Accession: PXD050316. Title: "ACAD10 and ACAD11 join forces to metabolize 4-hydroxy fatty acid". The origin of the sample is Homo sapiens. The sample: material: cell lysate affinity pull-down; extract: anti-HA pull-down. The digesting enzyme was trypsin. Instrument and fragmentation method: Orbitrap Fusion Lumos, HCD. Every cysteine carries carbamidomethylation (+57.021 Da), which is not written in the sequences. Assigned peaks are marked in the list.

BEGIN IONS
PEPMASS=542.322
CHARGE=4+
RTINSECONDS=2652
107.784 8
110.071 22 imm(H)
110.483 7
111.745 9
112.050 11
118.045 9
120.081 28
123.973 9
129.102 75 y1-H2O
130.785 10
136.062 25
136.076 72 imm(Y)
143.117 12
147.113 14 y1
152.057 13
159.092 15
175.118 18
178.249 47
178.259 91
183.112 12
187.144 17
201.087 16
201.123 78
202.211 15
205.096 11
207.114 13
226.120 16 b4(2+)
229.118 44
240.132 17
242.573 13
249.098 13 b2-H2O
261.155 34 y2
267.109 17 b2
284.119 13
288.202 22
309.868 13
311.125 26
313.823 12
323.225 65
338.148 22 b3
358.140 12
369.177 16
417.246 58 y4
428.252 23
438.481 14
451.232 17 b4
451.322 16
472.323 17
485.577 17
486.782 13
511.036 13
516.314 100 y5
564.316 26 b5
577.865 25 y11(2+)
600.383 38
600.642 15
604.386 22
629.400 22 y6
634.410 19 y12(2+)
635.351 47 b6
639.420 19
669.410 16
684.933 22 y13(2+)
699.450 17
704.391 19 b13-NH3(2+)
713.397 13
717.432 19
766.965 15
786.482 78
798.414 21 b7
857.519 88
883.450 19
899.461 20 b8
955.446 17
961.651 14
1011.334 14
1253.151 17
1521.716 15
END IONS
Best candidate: EHALLAYTLGVKQLIVGVNK
Chance of being right: 99%
Next best: none close
Molecular formula: C100H168N26O27
Explained intensity: 35%
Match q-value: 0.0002
Neutral mass: 2165.259 Da